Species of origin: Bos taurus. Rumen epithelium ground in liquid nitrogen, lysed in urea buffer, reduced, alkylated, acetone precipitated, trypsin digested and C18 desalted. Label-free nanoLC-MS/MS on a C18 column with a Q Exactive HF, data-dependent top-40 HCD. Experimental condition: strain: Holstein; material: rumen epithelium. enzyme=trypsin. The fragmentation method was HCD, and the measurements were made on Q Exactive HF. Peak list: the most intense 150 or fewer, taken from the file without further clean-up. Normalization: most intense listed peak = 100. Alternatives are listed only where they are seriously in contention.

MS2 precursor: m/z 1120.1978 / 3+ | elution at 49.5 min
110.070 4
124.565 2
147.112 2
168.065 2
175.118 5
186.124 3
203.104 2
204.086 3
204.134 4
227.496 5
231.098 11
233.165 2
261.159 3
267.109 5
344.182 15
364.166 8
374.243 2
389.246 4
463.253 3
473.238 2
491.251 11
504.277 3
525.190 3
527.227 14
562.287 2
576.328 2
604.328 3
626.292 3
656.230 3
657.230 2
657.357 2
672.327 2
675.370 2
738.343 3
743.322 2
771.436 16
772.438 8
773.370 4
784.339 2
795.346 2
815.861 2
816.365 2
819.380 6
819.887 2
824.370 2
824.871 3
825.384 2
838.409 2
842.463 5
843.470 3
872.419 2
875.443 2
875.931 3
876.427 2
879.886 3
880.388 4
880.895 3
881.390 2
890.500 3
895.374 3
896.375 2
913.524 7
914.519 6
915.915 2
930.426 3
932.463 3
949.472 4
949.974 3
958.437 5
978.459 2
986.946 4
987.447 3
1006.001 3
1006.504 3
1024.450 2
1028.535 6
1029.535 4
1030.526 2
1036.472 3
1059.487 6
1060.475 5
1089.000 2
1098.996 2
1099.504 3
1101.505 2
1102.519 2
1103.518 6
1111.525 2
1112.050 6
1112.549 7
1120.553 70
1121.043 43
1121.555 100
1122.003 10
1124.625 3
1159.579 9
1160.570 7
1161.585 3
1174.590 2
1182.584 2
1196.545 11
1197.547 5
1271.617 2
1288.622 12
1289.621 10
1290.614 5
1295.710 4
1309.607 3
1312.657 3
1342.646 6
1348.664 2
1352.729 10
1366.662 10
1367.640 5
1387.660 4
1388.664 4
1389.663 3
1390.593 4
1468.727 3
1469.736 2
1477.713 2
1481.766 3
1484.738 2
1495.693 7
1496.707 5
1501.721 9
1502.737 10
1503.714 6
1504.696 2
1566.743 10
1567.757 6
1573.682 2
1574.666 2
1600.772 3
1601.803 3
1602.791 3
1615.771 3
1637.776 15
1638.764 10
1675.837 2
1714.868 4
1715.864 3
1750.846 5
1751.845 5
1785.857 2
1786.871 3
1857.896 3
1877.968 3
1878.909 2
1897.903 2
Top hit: HEEEMKEFSNQLAGQVNVEMDAAPAVDLTR (firm, 99%)
Precursor error: +3.3 ppm
Explained intensity: 22%
Bonds covered: 18 of 29
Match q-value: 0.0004
Source protein: KRT15 protein (KRT15, Q17QL7)
Protein positions: 242-271
Protein's organism: Bos taurus
Residues whose order the peaks leave open: H1-E2, E7-A13, P24-V26, L28-T29
Interpreted peaks:
ion	m/z
y1+ +R	175.118
y3+ +LT	389.246
y4+ +D	504.277
y7+ +PAV	771.436
y8+ +A	842.463
y9+ +A	913.524
y10+ +D	1028.535
y11+ +M	1159.579
y12+ +E	1288.622
y13+ +V	1387.660
y14+ +N	1501.721
y15+ +V	1600.772
y17+ +GQ	1785.857
b2+ +HE	267.109
b4+ +EE	525.190
b5+ +M	656.230
b6+ +K	784.339
b13+	1573.682
b14++ +G	815.861
b15++ +Q	879.886
y3-H2O++	186.124
y6-NH3+	657.357
b7-H2O+	895.374
b12-NH3++	743.322
immonium H	110.070
b5+ M+1	657.230
y7+ M+1	772.438
b14++ M+1	816.365
y8+ M+1	843.470
b15++ M+1	880.388
b15++ M+2	880.895
b15++ M+3	881.390
b7-H2O+ M+1	896.375
y10+ M+1	1029.535
y12+ M+1	1289.621
y12+ M+2	1290.614
y13+ M+1	1388.664
y13+ M+2	1389.663
y14+ M+1	1502.737
y17+ M+1	1786.871